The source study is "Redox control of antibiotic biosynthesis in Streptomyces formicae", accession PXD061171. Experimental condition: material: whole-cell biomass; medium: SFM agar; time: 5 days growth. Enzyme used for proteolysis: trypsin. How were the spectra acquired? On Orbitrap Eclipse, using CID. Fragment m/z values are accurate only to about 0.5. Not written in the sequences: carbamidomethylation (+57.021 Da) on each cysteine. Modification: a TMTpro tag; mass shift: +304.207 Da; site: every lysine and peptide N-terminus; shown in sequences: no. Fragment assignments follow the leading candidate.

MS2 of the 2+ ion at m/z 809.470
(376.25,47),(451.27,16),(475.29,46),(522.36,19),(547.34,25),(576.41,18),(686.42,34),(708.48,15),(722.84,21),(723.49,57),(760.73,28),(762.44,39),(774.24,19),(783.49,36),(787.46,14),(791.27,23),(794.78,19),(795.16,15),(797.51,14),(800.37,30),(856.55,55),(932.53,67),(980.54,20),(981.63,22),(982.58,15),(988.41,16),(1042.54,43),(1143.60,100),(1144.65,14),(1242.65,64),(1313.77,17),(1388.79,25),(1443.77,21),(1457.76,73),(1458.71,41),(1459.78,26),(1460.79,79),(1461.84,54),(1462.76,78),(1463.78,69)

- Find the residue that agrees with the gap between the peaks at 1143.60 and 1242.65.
  The distance between the peaks is 99.05, which fits the residue mass of valine (V), 99.07.

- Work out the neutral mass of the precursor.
  It comes to 1616.925 Da, via (m/z − 1.00728) × 2.

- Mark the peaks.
  686.42 is y6 | 856.55 is y8 | 1042.54 is y10 | 1143.60 is y11 | 1242.65 is y12 | 376.25 is b1 | 475.29 is b2 | 576.41 is b3 | 762.44 is b5 | 932.53 is b7 | 1443.77 is b12 | 800.37 is precursor-H2O++ | 1144.65 is y11 isotope

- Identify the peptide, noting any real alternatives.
  AVTGEGLPLMAVR 0.99

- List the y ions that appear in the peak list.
  y6, y8, y10, y11 and y12.

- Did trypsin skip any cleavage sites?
  No, none.

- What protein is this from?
  DUF124 domain-containing protein (KY5_2630, A0A291Q7X9), residues 67 to 79 (shared; other genes: 1).